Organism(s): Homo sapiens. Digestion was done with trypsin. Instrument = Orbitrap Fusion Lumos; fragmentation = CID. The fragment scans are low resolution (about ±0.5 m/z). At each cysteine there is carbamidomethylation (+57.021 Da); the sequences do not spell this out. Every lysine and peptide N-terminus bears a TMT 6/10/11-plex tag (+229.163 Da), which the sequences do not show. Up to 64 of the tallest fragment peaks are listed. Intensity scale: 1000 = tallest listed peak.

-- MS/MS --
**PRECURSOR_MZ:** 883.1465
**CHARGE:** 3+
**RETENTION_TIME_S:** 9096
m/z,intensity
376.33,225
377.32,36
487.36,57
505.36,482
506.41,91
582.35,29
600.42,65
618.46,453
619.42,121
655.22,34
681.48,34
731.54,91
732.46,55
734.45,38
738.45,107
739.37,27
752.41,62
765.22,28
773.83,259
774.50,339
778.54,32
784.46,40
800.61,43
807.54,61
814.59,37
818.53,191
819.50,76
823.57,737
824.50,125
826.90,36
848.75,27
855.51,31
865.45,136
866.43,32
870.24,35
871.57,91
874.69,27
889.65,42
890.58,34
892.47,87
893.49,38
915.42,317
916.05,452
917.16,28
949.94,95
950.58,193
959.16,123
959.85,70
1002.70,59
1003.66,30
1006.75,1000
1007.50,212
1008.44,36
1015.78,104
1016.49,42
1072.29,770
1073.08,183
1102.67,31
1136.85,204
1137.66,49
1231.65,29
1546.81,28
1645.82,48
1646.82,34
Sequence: STCSLNPIEDEAVIASLLEK (confidence 99%)
Mods: only the fixed ones; Molecular formula: C109[13C]8H197N25[15N]2O39S; Calculated monoisotopic mass: 2646.4192 Da; Cleavages seen: 13 of 19; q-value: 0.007; Taxon: Homo sapiens; Termini: one end was not made by the enzyme; Residues the ladder does not order: S1-L5, P7-I8, D10-E11
Labelled peaks: y_1 (376.33) | y_1 isotope (377.32) | y_2-H2O (487.36) | y_2 (505.36) | y_2 isotope (506.41) | y_3-H2O (600.42) | y_3 (618.46) | y_3 isotope (619.42) | y_4 (731.54) | y_4 isotope (732.46) | b_11++ (738.45) | b_12++ or y_12++ (773.83) | b_5 (778.54) | y_5-H2O (800.61) | b_13-H2O++ (814.59) | y_5 (818.53) | y_5 isotope (819.50) | b_13++ (823.57) | y_6-H2O (871.57) | y_6 (889.65) | b_6 (892.47) | b_6 isotope (893.49) | b_15++ (915.42) | b_16-H2O++ (949.94) | b_16++ (959.16) | y_7 (1002.70) | y_7 isotope (1003.66) | b_17-H2O++ (1006.75) | b_17++ (1015.78) | b_18++ (1072.29) | b_8 (1102.67) | b_19++ (1136.85) | b_9 (1231.65) | b_12 (1546.81) | b_13 (1645.82) | b_13 isotope (1646.82)